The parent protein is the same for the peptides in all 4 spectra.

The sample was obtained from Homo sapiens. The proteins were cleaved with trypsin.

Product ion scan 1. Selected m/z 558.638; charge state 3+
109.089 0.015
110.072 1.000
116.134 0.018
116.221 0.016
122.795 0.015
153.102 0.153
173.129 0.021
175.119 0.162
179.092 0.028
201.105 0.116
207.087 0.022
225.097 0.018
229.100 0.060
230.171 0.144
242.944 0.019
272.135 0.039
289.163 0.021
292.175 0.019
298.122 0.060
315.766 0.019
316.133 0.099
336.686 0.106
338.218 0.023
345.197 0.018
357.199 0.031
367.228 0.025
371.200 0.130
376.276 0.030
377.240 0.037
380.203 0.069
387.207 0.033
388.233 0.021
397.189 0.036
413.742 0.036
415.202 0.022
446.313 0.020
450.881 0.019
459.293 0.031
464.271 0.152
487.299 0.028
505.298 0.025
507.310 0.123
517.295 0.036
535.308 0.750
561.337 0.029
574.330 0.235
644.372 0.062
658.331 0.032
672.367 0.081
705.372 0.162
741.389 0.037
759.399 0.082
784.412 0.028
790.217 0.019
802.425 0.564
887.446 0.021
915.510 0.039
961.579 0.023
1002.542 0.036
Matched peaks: imm H = 110.072 | y1 = 175.119 | internal PM-CO = 201.105 | internal HS-H2O = 207.087 | internal HS = 225.097 | internal PM = 229.100 | whole tag = 230.171 | y2-NH3 = 272.135 | y2 = 289.163 | internal PMS-H2O = 298.122 | internal PMS = 316.133 | b4 2+ = 336.686 | y3-NH3 = 371.200 | b1 = 377.240 | b5 2+ = 380.203 | y3 = 388.233 | internal PMSV = 415.202 | b2 = 464.271 | y4 = 487.299 | a3 = 507.310 | b3-H2O = 517.295 | b3 = 535.308 | y5 = 574.330 | a4 = 644.372 | b4 = 672.367 | y6 = 705.372 | b5-H2O = 741.389 | b5 = 759.399 | y7-H2O = 784.412 | y7 = 802.425 | y8 = 915.510 | y9 = 1002.542
Top candidate: (+229.16)-FSAHSLPMSVVNR (almost certain)

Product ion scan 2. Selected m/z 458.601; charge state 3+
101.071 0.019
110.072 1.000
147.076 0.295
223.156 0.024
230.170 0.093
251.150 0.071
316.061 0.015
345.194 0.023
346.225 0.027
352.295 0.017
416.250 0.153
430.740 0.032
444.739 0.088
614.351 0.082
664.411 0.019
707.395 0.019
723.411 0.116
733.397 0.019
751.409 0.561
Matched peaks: imm Q = 101.071 | imm H = 110.072 | y1 = 147.076 | internal HL-CO = 223.156 | whole tag = 230.170 | internal HL = 251.150 | b1 = 416.250 | b5 2+ = 444.739 | b3 = 614.351 | a4 = 723.411 | b4-H2O = 733.397 | b4 = 751.409
Top candidate: (+229.16)-WPTHHLLIQ (almost certain)

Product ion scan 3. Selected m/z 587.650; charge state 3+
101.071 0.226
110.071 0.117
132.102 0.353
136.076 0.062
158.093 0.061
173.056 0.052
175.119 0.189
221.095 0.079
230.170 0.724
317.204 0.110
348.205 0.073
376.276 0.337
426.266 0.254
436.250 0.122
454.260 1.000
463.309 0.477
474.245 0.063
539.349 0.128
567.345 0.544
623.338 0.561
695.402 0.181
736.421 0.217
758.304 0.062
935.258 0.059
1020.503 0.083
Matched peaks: imm Q = 101.071 | imm H = 110.071 | whole tag = 230.170 | b1 = 317.204 | b4 2+ = 348.205 | y1 = 376.276 | a2 = 426.266 | b2-H2O = 436.250 | b2 = 454.260 | y2 = 463.309 | a3 = 539.349 | b3 = 567.345 | y3 = 623.338 | b4 = 695.402 | y4 = 736.421
Top candidate: (+229.16)-SHIQSNELC(+57.02)SK(+229.16) (almost certain)

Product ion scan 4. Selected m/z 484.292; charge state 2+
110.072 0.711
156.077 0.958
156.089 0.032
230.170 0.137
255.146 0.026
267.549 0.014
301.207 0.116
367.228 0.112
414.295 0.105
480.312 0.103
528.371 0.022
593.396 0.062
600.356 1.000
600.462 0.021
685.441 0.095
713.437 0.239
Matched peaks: imm H = 110.072 | y1 = 156.077 | whole tag = 230.170 | y2 = 255.146 | b1 = 301.207 | b2 = 414.295 | b4 = 600.356 | a5 = 685.441 | b5 = 713.437
Top candidate: (+229.16)-ALADLVH (almost certain)

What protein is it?
Ferrochelatase, mitochondrial (FECH, P22830).

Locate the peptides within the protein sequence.
WPTHHLLIQ (227-235), FSAHSLPMSVVNR (260-272), ALADLVH (380-386), SHIQSNELCSK (387-397).

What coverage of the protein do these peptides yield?
They account for 40 of the protein's 423 residues (9%).